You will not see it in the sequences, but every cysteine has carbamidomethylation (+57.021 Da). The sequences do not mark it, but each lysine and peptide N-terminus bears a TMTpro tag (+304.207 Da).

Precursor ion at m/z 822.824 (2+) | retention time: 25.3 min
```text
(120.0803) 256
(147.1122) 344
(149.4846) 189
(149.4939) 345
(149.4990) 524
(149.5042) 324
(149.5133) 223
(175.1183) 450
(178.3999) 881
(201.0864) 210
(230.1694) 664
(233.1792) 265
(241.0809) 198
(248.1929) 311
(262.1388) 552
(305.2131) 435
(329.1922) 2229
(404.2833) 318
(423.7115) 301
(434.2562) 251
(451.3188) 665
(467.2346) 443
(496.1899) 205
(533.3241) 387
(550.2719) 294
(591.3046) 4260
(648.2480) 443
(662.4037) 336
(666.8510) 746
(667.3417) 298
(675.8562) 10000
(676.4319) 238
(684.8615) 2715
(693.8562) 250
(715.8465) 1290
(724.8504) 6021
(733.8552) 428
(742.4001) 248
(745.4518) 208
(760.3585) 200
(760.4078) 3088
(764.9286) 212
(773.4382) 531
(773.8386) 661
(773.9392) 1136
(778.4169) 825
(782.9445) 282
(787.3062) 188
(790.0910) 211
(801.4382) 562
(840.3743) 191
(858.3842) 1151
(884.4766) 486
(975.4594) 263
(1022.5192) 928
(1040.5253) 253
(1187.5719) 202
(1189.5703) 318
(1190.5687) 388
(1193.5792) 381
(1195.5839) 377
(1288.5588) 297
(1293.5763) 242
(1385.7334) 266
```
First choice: GNDPLT[Phospho]S[Phospho]S[Phospho]PGR (99%)
Mods: phosphorylation on T6, phosphorylation on S7 and phosphorylation on S8
Share of listed intensity explained: 18%
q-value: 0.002
Source protein: DNA replication licensing factor MCM2 (MCM2, P49736)
Location: 20-30
Residues the ladder does not order: G1-D3, P4-L5, T6-S7, P9-G10
Peak identities:
```text
(120.0803) 256 <?>
(147.1122) 344 <?>
(149.4846) 189 <?>
(149.4939) 345 <?>
(149.4990) 524 <?>
(149.5042) 324 <?>
(149.5133) 223 <?>
(175.1183) 450 <y1>
(178.3999) 881 <?>
(201.0864) 210 <?>
(230.1694) 664 <?>
(233.1792) 265 <?>
(241.0809) 198 <?>
(248.1929) 311 <?>
(262.1388) 552 <?>
(305.2131) 435 <tag ion>
(329.1922) 2229 <y3>
(404.2833) 318 <?>
(423.7115) 301 <?>
(434.2562) 251 <?>
(451.3188) 665 <?>
(467.2346) 443 <?>
(496.1899) 205 <y4>
(533.3241) 387 <?>
(550.2719) 294 <?>
(591.3046) 4260 <b3>
(648.2480) 443 <?>
(662.4037) 336 <?>
(666.8510) 746 <?>
(667.3417) 298 <?>
(675.8562) 10000 <?>
(676.4319) 238 <?>
(684.8615) 2715 <?>
(693.8562) 250 <?>
(715.8465) 1290 <?>
(724.8504) 6021 <?>
(733.8552) 428 <?>
(742.4001) 248 <?>
(745.4518) 208 <?>
(760.3585) 200 <?>
(760.4078) 3088 <?>
(764.9286) 212 <?>
(773.4382) 531 <?>
(773.8386) 661 <precursor-H3PO4 2+>
(773.9392) 1136 <?>
(778.4169) 825 <?>
(782.9445) 282 <?>
(787.3062) 188 <?>
(790.0910) 211 <?>
(801.4382) 562 <b5>
(840.3743) 191 <?>
(858.3842) 1151 <?>
(884.4766) 486 <b6-H3PO4>
(975.4594) 263 <?>
(1022.5192) 928 <?>
(1040.5253) 253 <?>
(1187.5719) 202 <?>
(1189.5703) 318 <?>
(1190.5687) 388 <?>
(1193.5792) 381 <?>
(1195.5839) 377 <?>
(1288.5588) 297 <?>
(1293.5763) 242 <?>
(1385.7334) 266 <?>
```

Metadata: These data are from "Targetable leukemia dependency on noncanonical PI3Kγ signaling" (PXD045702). The sample was taken from Homo sapiens. Recorded for this sample: extract: phosphopeptide enrichment (Fe-NTA). Digest: trypsin. Instrument = Orbitrap Fusion Lumos; fragmentation = HCD.